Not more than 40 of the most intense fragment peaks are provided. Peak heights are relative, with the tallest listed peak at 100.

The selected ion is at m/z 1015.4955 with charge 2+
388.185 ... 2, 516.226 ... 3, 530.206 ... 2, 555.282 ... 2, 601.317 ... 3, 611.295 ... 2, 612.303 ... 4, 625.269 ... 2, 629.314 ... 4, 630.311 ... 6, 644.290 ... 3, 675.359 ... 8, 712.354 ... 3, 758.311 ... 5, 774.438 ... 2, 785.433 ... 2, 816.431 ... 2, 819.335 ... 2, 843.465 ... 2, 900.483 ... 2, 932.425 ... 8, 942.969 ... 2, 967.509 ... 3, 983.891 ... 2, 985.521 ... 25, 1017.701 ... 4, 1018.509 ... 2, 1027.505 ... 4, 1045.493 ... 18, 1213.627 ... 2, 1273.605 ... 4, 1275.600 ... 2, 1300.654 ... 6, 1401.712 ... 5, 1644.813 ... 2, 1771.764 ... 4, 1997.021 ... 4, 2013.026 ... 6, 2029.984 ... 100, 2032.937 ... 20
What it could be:
1) LGSEEITSDIPNVGESALAK [very likely, 90%]
Modified residues: none | Elemental formula: C86H144N22O34 | Monoisotopic mass: 2029.0215 Da | Precursor mass error: -22.2 ppm | Matched intensity: 34% | Stretches of unproven order: L1-E5, P11-N12, G14-K20
Fragment ions:
m/z 516.23: b5
m/z 601.32: y6-NH3
m/z 611.30: b6-H2O
m/z 629.31: b6
m/z 675.36: y7
m/z 712.35: b7-H2O
m/z 774.44: y8
m/z 932.43: b9
m/z 967.51: y10-H2O
m/z 985.52: y10
m/z 1027.51: b10-H2O
m/z 1045.49: b10
m/z 1213.63: y12
m/z 1300.65: y13
m/z 1401.71: y14

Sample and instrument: Proteolytic enzyme: trypsin. Tandem mass spectra were obtained on timsTOF Pro.